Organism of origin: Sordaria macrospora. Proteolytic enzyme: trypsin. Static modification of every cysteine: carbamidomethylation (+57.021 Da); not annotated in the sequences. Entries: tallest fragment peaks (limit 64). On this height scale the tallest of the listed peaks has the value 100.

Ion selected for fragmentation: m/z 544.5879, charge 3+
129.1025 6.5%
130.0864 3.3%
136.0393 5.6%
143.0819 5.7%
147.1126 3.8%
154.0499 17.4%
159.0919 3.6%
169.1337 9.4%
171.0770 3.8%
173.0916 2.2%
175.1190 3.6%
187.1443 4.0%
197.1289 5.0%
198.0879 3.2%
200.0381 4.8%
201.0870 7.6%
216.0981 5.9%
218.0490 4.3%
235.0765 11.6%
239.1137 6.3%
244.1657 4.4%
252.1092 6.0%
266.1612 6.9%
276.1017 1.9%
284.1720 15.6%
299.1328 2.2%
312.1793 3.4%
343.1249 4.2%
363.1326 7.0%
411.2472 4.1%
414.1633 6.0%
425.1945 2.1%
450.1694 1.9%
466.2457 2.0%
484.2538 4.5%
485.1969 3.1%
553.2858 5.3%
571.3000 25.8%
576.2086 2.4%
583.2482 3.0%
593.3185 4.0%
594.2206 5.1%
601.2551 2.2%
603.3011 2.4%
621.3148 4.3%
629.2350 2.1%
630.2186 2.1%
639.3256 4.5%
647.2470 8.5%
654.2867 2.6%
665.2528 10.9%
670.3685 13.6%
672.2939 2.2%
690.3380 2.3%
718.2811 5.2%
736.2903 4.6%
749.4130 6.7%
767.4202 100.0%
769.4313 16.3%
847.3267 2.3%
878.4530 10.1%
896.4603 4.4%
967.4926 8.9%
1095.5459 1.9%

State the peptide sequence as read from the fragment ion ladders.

Precursor m/z = 544.5879, charge = 3+, neutral mass = 1630.742 Da.

y ladder, starting at 19.018 for water plus a proton, read from the C-terminus:
y1 147.1126: +128.0948 = K
y2 284.1720: +137.0594 = H
y4 571.3000: +287.1280 = a gap, perhaps M + R, or T + W
y5 670.3685: +99.0685 = V
y6 767.4202: +97.0517 = P
y7 896.4603: +129.0401 = E
y8 967.4926: +71.0323 = A
y ion 1095.5459: +128.0533 = a gap, perhaps Q, or A + G
Subtract the last y ion from the whole peptide (MH+): 536.20 = a gap, left open

b ladder (N-terminus first), start = proton (1.007):
b2 235.0765: +234.0692 = a gap, perhaps M(+15.99) + S
b3 363.1326: +128.0561 = Q
b4 450.1694: +87.0368 = S
b6 594.2206: +144.0512 = a gap, perhaps G + S
b7 665.2528: +71.0322 = A
b8 736.2903: +71.0375 = A

Joining the ladders at b 450.1694 and y 1095.5459: 87.04 = S
Joining the ladders at b 594.2206 and y 1095.5459: 57.01 = G

So far the sequence reads {234.0692}QSSGAAEPV{287.1280}HK, with masses in place of the unread parts.

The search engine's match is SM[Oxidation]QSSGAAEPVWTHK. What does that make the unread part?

Gap 234.0692 -> SM[Oxidation] (234.067)
Gap 287.1280 -> WT (287.127)
Its calculated mass is 1630.741 Da, and the precursor gives 1630.742.

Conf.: 0.99
Peak labels:
767.4202	y6
571.3000	y4
284.1720	y2
670.3685	y5
235.0765	b2
665.2528	b7
878.4530	y7-H2O
169.1337	int(PV-CO)
967.4926	y8
647.2470	b7-H2O
201.0870	int(AE)
363.1326	b3
266.1612	y2-H2O
749.4130	y6-H2O
129.1025	y1-H2O
239.1137	int(TH)
216.0981	int(QS)
143.0819	int(AA)
553.2858	y4-H2O
718.2811	b8-H2O
594.2206	b6
197.1289	int(PV)
736.2903	b8
484.2538	y8²⁺
896.4603	y7
621.3148	int(PVWTH)
171.0770	b2-CH4SO
147.1126	y1
159.0919	immonium W
130.0864	y1-NH3
198.0879	int(QS-H2O)
576.2086	b6-H2O
690.3380	y13-H2O²⁺
847.3267	b9-H2O
299.1328	b3-CH4SO
601.2551	b7-CH4SO
672.2939	b8-CH4SO
173.0916	int(AE-CO)
425.1945	int(WTH)
450.1694	b4
1095.5459	y10
276.1017	int(M[Oxidation]Q)